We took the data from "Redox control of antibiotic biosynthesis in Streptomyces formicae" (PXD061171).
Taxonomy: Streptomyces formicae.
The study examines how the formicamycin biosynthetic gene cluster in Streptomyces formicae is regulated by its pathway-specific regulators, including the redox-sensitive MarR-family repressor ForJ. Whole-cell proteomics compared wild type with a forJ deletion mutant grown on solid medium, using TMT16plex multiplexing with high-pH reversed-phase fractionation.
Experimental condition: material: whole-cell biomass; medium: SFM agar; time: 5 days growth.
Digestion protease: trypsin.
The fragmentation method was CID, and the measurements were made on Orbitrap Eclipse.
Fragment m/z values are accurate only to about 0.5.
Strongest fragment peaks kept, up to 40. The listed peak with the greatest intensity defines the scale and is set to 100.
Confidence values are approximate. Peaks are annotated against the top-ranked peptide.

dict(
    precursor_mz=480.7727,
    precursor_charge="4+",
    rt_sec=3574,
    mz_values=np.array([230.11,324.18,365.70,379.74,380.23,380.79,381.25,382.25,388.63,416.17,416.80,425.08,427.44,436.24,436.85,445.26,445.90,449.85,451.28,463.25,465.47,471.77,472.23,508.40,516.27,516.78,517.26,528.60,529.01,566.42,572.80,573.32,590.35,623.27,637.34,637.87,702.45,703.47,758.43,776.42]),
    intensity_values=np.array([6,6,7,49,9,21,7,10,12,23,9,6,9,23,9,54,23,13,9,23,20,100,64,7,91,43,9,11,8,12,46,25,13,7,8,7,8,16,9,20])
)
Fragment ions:
451.28 y1
508.40 y2
623.27 y3
516.27 y7²⁺
572.80 y8²⁺
637.34 y9²⁺
324.18 b4²⁺
776.42 b5
445.26 b6²⁺
758.43 b5-H2O
436.24 b6-H2O²⁺
471.77 b7-H2O²⁺ or y6-H2O²⁺
Peptide call: [+304.2071]-ALGTEIAEAHDGK[+304.2071]
Chance of being right: 0.99
Mods: a TMTpro tag on the N-terminus and a TMTpro tag on K13; Theoretical neutral mass: 1919.0609 Da; Bonds covered: 6 of 12; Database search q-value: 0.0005; Protein match: Iron(III) dicitrate transport system, periplasmic iron-binding protein FecB (KY5_2361c, A0A291Q6N9); Species: Streptomyces formicae; Measured neutral mass: 1919.062 Da; Order not shown by the fragments: A1-T4, A7-H10